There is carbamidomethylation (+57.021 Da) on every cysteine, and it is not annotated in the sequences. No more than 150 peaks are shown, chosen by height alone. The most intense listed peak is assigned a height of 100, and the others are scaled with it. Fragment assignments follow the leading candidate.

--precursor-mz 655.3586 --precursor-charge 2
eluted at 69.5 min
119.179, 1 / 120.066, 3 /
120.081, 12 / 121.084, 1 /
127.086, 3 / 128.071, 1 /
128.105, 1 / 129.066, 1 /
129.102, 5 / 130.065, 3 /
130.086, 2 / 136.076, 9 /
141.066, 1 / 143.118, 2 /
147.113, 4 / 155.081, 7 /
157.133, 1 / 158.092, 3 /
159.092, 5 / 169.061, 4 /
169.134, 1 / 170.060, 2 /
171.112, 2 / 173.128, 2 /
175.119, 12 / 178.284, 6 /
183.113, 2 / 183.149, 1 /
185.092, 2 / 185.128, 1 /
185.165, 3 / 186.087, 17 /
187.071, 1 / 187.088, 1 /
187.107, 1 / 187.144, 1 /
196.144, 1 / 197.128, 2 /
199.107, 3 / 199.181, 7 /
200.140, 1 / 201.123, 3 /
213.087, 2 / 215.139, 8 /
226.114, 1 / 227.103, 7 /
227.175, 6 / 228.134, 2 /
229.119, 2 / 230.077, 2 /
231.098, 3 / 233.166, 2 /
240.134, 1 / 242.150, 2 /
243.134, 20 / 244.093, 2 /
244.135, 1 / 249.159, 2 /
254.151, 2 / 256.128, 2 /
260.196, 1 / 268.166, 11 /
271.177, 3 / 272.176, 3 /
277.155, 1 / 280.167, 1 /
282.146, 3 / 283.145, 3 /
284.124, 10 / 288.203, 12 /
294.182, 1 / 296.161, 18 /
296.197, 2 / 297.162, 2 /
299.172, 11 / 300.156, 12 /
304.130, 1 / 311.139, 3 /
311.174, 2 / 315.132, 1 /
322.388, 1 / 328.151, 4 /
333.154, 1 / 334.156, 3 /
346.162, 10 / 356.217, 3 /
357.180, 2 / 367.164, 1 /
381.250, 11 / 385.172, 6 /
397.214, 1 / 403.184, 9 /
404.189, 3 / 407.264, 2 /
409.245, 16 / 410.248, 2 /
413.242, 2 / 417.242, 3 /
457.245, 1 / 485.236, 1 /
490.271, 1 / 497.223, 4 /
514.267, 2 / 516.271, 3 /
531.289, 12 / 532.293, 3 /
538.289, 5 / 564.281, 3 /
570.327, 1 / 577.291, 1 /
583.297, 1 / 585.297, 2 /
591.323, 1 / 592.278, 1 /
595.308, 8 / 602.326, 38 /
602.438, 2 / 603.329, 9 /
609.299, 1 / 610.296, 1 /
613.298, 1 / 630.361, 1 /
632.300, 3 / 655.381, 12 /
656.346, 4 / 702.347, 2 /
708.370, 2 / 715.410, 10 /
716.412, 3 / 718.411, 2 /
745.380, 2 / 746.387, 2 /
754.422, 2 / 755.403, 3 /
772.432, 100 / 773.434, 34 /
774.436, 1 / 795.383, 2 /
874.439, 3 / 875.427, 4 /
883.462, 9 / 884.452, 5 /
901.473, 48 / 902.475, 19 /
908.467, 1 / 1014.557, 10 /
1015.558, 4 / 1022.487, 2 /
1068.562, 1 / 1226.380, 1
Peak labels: 175.119 y1 +R | 288.203 y2 +L | 417.242 y3 +E | 531.289 y4 +N | 602.326 y5 +A | 715.410 y6 +L | 772.432 y7 +G | 901.473 y8 +E | 1014.557 y9 +L | 296.161 b3 +(pyro)-QAI | 409.245 b4 +L | 538.289 b5 +E | 595.308 b6 +G | 158.092 y1-NH3 | 271.177 y2-NH3 | 514.267 y4-NH3 | 585.297 y5-NH3 | 754.422 y7-H2O | 755.403 y7-NH3 | 883.462 y8-H2O | 884.452 y8-NH3 | 155.081 a2 | 268.166 a3 | 381.250 a4 | 143.118 int(GL-CO) | 157.133 int(AI-CO) | 169.061 int(EG-H2O) | 171.112 int(GL) | 185.128 int(AI) | 186.087 int(AN) | 187.071 int(EG) | 199.181 int(IL-CO) | 215.139 int(LE-CO) | 227.175 int(IL) | 242.150 int(GLA) | 243.134 int(LE) | 244.093 int(NE) | 282.146 int(LEG-H2O) | 299.172 int(LAN) | 300.156 int(LEG) | 315.132 int(ANE) | 356.217 int(ILE) | 357.180 int(NEL) | 413.242 int(ILEG) | 187.088 int(AN) iso1 | 244.135 int(LE) iso1 | 297.162 b3 iso1 | 410.248 b4 iso1 | 532.293 y4 iso1 | 603.329 y5 iso1 | 716.412 y6 iso1 | 773.434 y7 iso1 | 774.436 y7 iso2 | 902.475 y8 iso1 | 1015.558 y9 iso1
Proposed peptides:
1. (pyro)-QAILEGLANELR	99%
Elemental formula: C57H96N16O19
Calculated monoisotopic mass: 1308.7038 Da
Precursor error: -0.9 ppm
Backbone bonds with an ion: 9 of 11
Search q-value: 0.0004
Neutral mass: 1308.703 Da

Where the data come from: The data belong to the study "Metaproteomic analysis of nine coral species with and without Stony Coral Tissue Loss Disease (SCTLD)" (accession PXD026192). Recorded for this sample: organism: Meandrina meandrites; material: coral nubbin (tissue with skeleton). Peptides were produced with trypsin as the protease. For these measurements the instrument was Orbitrap Fusion Lumos.